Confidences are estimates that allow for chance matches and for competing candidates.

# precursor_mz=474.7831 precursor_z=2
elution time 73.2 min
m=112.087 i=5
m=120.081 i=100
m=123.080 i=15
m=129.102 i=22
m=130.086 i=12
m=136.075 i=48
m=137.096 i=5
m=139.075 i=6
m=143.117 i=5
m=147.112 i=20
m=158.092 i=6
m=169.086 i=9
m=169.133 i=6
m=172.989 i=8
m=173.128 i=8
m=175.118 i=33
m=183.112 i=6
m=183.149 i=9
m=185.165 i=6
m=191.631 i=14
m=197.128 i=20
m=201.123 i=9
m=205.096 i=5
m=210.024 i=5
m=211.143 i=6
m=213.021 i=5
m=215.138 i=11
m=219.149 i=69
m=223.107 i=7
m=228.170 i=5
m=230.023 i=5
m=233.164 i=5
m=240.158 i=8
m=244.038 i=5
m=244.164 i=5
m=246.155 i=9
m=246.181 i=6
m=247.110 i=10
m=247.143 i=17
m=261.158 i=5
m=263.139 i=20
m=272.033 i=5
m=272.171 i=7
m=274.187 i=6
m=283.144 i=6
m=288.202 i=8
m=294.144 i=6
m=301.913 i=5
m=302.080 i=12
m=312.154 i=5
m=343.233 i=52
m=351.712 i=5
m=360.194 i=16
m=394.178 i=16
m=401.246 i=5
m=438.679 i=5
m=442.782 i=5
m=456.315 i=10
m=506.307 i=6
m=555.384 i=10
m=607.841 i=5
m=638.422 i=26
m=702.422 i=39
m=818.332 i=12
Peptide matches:
- FVM(+15.99)VLPVK, 99%
PTMs: oxidation on M3 | Monoisotopic mass: 947.5514 Da | Error: +0.2 ppm | Explained intensity: 57% | Bond coverage: 7 of 7 | Species: Stylophora pistillata | Observed mass: 947.552 Da | Stretches of unproven order: none
Explained peaks: [(147.112, "y1 +K"), (246.181, "y2 +V"), (343.233, "y3 +P"), (456.315, "y4 +L"), (555.384, "y5 +V"), (702.422, "y6 +M(+15.99)"), (351.712, "y6++"), (401.246, "y7++ +V"), (247.143, "b2 +FV"), (394.178, "b3 +M(+15.99)"), (129.102, "y1-H2O"), (130.086, "y1-NH3"), (228.170, "y2-H2O"), (638.422, "y6-CH4SO"), (219.149, "a2"), (442.782, "prec-CH4SO++"), (169.133, "int(PV-CO)"), (183.149, "int(LP-CO)"), (197.128, "int(PV)"), (211.143, "int(LP)"), (247.110, "int(VM(+15.99))"), (360.194, "int(M(+15.99)VL)"), (120.081, "imm F")]

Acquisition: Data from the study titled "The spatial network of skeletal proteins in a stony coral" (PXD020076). The sample under study is from Stylophora pistillata. Recorded for this sample: material: skeleton (cleaned skeletal powder); treatment: BS3 cross-linking; extract: EDTA-insoluble skeletal organic matrix. Cleaved with trypsin. The data come from Q Exactive HF.